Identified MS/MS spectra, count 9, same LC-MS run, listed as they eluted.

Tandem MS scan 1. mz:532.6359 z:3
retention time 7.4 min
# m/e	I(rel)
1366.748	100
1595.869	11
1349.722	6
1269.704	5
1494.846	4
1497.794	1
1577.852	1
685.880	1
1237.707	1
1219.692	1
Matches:
* TKPYVRSKGRKFE - 0.90
Modifications: none
Calculated mass: 1594.8944 Da
Share of listed intensity explained: 87%
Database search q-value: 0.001
Organism: Homo sapiens
Peak assignments: y11 (1366.748), y11-NH3 (1349.722), y10 (1269.704), y12 (1494.846)

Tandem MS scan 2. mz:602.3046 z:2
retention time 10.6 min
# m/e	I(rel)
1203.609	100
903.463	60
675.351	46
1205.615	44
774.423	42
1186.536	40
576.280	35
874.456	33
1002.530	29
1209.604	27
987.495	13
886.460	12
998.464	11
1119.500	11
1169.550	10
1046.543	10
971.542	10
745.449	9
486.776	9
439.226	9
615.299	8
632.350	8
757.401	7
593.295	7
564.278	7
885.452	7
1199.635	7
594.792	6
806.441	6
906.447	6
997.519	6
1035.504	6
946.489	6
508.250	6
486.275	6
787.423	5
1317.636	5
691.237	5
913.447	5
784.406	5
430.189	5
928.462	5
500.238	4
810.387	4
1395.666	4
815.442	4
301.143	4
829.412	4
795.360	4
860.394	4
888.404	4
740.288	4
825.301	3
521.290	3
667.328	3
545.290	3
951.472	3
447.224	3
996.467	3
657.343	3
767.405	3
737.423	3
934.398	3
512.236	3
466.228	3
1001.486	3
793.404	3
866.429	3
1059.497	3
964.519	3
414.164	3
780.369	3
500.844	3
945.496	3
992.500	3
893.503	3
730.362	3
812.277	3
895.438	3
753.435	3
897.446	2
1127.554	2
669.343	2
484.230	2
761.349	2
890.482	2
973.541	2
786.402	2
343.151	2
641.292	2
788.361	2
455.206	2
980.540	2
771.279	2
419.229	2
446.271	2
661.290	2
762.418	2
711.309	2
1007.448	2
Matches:
* SNVEVVHTYR - 0.99
Modifications: none
Calculated mass: 1202.6044 Da
Share of listed intensity explained: 42%
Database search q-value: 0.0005
Organism: Homo sapiens
Peak assignments: prec (1203.609), y7 (903.463), y5 (675.351), y6 (774.423), y4 (576.280), y8 (1002.530), y3 (439.226), y6-NH3 (757.401), prec-H2O^2 (593.295), y7-H2O (885.452), b4 (430.189), b3 (301.143), y5-H2O (657.343), b5-NH3 (512.236), b8 (866.429)

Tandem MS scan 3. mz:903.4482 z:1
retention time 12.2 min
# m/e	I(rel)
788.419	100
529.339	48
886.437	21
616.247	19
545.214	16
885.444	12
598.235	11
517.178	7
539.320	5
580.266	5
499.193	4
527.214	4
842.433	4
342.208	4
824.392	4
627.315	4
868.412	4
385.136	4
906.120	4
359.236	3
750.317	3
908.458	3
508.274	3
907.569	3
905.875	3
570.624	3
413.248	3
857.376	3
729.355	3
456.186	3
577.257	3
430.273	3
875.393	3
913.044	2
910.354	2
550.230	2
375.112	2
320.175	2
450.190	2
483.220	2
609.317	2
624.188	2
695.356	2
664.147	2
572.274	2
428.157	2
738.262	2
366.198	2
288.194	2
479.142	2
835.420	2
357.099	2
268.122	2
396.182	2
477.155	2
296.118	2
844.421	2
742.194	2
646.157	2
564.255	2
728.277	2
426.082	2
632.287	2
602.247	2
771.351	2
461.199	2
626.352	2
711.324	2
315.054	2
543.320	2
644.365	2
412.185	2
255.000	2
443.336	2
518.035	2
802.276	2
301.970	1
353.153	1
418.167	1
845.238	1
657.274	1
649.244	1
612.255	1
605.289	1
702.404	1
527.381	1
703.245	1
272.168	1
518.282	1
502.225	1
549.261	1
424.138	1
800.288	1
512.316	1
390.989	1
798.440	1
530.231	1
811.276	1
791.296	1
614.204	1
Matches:
* DSGDVAALR - 0.99
Modifications: none
Calculated mass: 902.4458 Da
Share of listed intensity explained: 52%
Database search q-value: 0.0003
Organism: Homo sapiens
Peak assignments: y8 (788.419), y5 (529.339), b7 (616.247), b6 (545.214), prec-H2O (885.444), b7-H2O (598.235), y3 (359.236), y4-NH3 (413.248), y4 (430.273), b4 (375.112), b4-H2O (357.099), y6-H2O (626.352), b8-H2O (711.324), y6 (644.365), y5-NH3 (512.316)

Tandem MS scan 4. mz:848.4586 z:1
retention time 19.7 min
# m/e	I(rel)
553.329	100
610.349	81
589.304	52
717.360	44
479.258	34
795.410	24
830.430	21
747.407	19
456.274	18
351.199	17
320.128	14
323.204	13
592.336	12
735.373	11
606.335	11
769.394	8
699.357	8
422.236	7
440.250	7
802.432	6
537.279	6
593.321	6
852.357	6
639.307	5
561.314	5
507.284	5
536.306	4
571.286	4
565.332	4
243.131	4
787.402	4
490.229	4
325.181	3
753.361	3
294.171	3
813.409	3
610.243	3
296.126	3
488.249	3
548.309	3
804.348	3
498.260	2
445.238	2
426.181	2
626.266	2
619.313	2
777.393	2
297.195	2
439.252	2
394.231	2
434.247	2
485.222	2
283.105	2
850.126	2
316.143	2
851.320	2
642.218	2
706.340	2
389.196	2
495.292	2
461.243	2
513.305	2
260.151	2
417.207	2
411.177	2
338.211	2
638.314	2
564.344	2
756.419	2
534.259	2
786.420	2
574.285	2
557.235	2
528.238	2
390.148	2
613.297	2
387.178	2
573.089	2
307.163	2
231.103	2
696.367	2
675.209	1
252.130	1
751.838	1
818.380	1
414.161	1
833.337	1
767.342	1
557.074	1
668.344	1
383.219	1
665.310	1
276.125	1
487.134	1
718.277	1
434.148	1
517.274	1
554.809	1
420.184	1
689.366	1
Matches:
* THGPPVQL - 0.99
Modifications: none
Calculated mass: 847.4552 Da
Share of listed intensity explained: 58%
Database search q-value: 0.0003
Organism: Homo sapiens
Peak assignments: y5 (553.329), y6 (610.349), b6 (589.304), b7 (717.360), prec-H2O (830.430), y7 (747.407), y4 (456.274), int(GPPV) (351.199), b7-H2O (699.357), int(PPVQ) (422.236), y6-NH3 (593.321), a6 (561.314), y5-NH3 (536.306), b6-H2O (571.286), b5 (490.229), int(PVQ) (325.181), y4-NH3 (439.252), int(GPP) (252.130), a7 (689.366)

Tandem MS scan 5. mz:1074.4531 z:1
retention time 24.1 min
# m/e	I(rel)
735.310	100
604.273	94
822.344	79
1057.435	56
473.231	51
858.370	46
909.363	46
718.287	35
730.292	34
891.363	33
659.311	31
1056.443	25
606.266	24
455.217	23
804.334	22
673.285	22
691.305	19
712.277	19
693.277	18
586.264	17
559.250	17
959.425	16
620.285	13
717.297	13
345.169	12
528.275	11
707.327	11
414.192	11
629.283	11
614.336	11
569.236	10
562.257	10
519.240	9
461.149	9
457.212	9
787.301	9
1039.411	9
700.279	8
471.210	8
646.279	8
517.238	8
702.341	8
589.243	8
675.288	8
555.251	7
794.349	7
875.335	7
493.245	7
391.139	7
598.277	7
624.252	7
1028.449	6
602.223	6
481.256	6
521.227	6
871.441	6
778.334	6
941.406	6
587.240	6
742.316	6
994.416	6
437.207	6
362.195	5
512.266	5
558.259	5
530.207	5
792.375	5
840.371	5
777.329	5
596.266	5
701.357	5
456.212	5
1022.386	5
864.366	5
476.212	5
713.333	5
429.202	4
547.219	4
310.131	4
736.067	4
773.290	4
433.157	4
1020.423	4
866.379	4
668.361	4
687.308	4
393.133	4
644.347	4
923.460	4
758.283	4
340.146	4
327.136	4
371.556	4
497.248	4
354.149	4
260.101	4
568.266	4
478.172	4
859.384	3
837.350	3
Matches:
* DTKQMMSSF - 0.99
Modifications: none
Calculated mass: 1073.4522 Da
Share of listed intensity explained: 60%
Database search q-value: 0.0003
Organism: Homo sapiens
Peak assignments: b6 (735.310), b5 (604.273), b7 (822.344), prec-NH3 (1057.435), b4 (473.231), y7 (858.370), b8 (909.363), b6-NH3 (718.287), y6 (730.292), b8-H2O (891.363), prec-H2O (1056.443), b4-H2O (455.217), b7-H2O (804.334), y6-H2O (712.277), b5-H2O (586.264), y8 (959.425), b6-H2O (717.297), b3 (345.169), int(KQMM) (519.240), a7 (794.349), int(QMM) (391.139), y5 (602.223), y8-H2O (941.406), b5-NH3 (587.240), y7-H2O (840.371), b4-NH3 (456.212), y3 (340.146), int(QM) (260.101), int(QMMS) (478.172), y7 isotope (859.384)

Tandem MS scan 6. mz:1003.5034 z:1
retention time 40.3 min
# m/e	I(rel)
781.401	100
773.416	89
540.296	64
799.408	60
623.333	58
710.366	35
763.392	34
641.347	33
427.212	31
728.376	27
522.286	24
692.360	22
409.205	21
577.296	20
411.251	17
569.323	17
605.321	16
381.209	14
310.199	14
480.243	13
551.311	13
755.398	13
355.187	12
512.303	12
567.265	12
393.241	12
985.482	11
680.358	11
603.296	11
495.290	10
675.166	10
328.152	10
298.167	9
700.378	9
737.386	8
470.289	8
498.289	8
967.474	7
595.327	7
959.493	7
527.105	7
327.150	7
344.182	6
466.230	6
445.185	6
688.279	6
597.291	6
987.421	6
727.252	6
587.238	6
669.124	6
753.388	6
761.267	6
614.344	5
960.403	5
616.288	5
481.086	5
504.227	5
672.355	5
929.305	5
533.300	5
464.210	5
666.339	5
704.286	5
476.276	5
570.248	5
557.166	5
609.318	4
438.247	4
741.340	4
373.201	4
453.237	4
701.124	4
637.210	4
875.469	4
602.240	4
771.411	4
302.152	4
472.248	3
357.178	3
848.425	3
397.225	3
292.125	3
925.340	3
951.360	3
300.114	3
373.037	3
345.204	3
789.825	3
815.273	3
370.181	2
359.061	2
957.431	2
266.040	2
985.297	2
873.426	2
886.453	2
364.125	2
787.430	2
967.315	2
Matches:
* ETPVLTSAW - 0.99
Modifications: none
Calculated mass: 1002.5022 Da
Share of listed intensity explained: 58%
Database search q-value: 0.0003
Organism: Homo sapiens
Peak assignments: b8-H2O (781.401), y7 (773.416), b5 (540.296), b8 (799.408), b6-H2O (623.333), b7-H2O (710.366), b6 (641.347), b4 (427.212), b7 (728.376), b5-H2O (522.286), b4-H2O (409.205), y5 (577.296), int(TPVL) (411.251), int(PVLTSA) (569.323), y7-H2O (755.398), a5 (512.303), prec-H2O (985.482), b3 (328.152), a7 (700.378), int(PVLTS) (498.289), y4 (464.210), int(LTSA) (373.201), a8 (771.411)

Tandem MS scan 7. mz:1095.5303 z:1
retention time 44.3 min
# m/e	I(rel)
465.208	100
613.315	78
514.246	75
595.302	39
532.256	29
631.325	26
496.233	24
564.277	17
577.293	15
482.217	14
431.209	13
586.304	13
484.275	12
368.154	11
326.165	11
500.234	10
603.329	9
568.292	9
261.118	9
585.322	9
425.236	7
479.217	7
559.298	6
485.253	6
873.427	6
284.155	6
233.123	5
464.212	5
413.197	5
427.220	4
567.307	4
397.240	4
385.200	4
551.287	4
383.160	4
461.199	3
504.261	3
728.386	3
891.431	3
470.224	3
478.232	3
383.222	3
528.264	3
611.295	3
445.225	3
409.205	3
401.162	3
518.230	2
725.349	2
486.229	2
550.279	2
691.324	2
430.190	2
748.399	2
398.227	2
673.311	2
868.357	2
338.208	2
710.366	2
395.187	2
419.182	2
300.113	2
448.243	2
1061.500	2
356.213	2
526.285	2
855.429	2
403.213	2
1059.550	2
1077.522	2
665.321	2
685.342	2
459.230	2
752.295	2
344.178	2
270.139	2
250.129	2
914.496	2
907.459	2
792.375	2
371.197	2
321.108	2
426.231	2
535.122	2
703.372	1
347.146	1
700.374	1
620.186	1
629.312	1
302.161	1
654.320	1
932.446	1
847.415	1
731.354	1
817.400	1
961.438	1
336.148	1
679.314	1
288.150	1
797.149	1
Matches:
* STIETVPYW - 0.99
Modifications: none
Calculated mass: 1094.5284 Da
Share of listed intensity explained: 58%
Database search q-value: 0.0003
Organism: Homo sapiens
Peak assignments: y3 (465.208), b6-H2O (613.315), b5-H2O (514.246), b5 (532.256), b6 (631.325), y4 (564.277), b4 (431.209), y2 (368.154), int(TIE-H2O) (326.165), a6 (603.329), int(PY) (261.118), b8-H2O (873.427), int(PY-CO) (233.123), b4-H2O (413.197), int(ETVP) (427.220), a5 (504.261), b7 (728.386), b8 (891.431), int(TIET) (445.225), b7-H2O (710.366), a4 (403.213), prec-H2O (1077.522), y5 (665.321), int(TIE) (344.178), y7 (907.459), a7 (700.374), b3 (302.161)

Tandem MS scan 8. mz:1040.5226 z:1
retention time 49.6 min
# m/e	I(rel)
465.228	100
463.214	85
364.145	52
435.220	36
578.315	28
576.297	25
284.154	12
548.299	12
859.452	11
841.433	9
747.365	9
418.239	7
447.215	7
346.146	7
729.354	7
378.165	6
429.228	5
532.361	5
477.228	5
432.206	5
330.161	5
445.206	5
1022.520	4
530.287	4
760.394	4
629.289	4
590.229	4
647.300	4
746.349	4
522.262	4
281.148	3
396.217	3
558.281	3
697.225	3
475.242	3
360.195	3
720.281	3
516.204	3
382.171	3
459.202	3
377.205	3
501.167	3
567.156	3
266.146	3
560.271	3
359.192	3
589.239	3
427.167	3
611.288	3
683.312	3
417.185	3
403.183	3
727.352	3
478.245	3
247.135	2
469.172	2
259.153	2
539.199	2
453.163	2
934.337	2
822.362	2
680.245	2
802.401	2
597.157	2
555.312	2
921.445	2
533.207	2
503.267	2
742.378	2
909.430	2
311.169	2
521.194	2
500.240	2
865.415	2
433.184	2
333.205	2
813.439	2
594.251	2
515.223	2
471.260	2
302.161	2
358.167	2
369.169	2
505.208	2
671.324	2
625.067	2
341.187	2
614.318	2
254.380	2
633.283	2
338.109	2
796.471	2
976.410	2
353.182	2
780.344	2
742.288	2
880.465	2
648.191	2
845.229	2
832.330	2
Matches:
* SEFVIPSVY - 0.99
Modifications: none
Calculated mass: 1039.5226 Da
Share of listed intensity explained: 64%
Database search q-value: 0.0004
Organism: Homo sapiens
Peak assignments: y4 (465.228), b4 (463.214), b3 (364.145), a4 (435.220), y5 (578.315), b5 (576.297), int(PSV) (284.154), a5 (548.299), b8 (859.452), b8-H2O (841.433), y4-H2O (447.215), b4-H2O (445.206), prec-H2O (1022.520), b7 (760.394), y2 (281.148), b5-H2O (558.281), int(PSV-H2O) (266.146), b7-H2O (742.378)

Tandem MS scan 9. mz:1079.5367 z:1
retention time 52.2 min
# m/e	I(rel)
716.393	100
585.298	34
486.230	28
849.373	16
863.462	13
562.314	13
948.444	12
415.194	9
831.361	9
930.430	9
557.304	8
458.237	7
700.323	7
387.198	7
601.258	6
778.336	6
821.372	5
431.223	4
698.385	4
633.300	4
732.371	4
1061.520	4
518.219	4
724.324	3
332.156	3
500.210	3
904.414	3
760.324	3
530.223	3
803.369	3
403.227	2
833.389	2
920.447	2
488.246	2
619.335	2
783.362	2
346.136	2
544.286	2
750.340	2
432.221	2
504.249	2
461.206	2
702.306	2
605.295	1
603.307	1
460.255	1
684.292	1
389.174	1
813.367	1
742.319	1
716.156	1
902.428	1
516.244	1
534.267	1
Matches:
* DTFPGPYAVL - 0.99
Modifications: none
Calculated mass: 1078.5335 Da
Share of listed intensity explained: 77%
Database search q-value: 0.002
Organism: Homo sapiens
Peak assignments: y7 (716.393), int(PGPYAV) (585.298), int(PGPYA) (486.230), b8 (849.373), y8 (863.462), y5 (562.314), b9 (948.444), int(PGPY) (415.194), b8-H2O (831.361), b9-H2O (930.430), b7 (778.336), a8 (821.372), int(PYAV) (431.223), prec-H2O (1061.520), b5 (518.219), int(PYA) (332.156), b5-H2O (500.210), b7-H2O (760.324), a9 (920.447), y6 (619.335), a7 (750.340), int(PYAV) isotope (432.221), b4 (461.206), int(GPYA) (389.174)

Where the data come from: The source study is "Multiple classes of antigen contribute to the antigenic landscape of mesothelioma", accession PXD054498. Material from Homo sapiens was analysed. Conditions of this sample: material: pleural effusion cells; clinical group: epithelioid malignant pleural mesothelioma; extract: HLA class I peptides (W6/32 immunoprecipitation). The peptides under study were measured in the absence of a protease digestion step. Mass spectrometer used: Bruker Daltonics timsTOF series.